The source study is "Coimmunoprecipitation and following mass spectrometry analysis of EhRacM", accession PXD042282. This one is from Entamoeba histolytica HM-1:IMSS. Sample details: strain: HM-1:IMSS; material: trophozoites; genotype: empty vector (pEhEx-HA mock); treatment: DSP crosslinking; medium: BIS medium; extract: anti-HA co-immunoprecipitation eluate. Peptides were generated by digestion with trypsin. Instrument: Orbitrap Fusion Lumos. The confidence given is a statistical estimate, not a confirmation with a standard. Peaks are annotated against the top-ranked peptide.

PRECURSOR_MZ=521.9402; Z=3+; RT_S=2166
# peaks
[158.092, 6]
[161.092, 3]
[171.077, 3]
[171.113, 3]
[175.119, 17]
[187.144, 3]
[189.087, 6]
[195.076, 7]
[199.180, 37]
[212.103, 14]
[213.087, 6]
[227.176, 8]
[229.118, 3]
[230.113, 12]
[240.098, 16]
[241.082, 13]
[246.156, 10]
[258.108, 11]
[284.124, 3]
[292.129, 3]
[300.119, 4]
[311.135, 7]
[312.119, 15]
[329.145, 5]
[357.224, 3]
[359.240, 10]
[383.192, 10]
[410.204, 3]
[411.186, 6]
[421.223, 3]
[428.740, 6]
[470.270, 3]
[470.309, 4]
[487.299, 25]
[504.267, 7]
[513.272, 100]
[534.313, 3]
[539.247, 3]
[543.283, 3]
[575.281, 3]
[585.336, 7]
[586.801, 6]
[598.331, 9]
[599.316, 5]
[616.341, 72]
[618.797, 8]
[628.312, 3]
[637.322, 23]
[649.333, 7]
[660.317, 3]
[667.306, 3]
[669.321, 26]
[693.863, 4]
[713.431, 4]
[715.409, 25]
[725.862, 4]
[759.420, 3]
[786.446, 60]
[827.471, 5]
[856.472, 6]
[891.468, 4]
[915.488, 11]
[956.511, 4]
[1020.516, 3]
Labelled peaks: {"175.119": "y1 +R", "421.223": "y3 +VM(ox)", "649.333": "y5 +DI", "891.468": "y7 +NK", "1020.516": "y8 +E", "575.281": "y9++ +E", "618.797": "y10++ +S", "669.321": "y11++ +T", "725.862": "y12++ +I", "227.176": "b2 +II", "158.092": "y1-NH3", "357.224": "y3-CH4SO", "470.309": "y4-CH4SO", "585.336": "y5-CH4SO", "713.431": "y6-CH4SO", "759.420": "y6-H2O", "827.471": "y7-CH4SO", "956.511": "y8-CH4SO", "543.283": "y9-CH4SO++", "586.801": "y10-CH4SO++", "637.322": "y11-CH4SO++", "660.317": "y11-H2O++", "693.863": "y12-CH4SO++", "199.180": "a2"}
Shortlist: {"IITSEENKDIVM(ox)R": "secure"}
PTMs: oxidation on M12 | Precursor mass error: +0.9 ppm | Backbone bonds with an ion: 9 of 12 | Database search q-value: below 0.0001 | Source protein: DSBA-like thioredoxin domain-containing protein (EHI_002140, C4M817) | Residues: 150-162 | Measured neutral mass: 1562.799 Da | Order not fixed by the main ion series: N7-K8, D9-I10, V11-M12
Probable co-eluting peptide: QEAVEQLAR/2 at m/z 522.28, with y2 246.156, b2 258.108, b3 329.145, y3 359.240, y4 487.299, y5 616.341, y6 715.409, y7 786.446, y8 915.488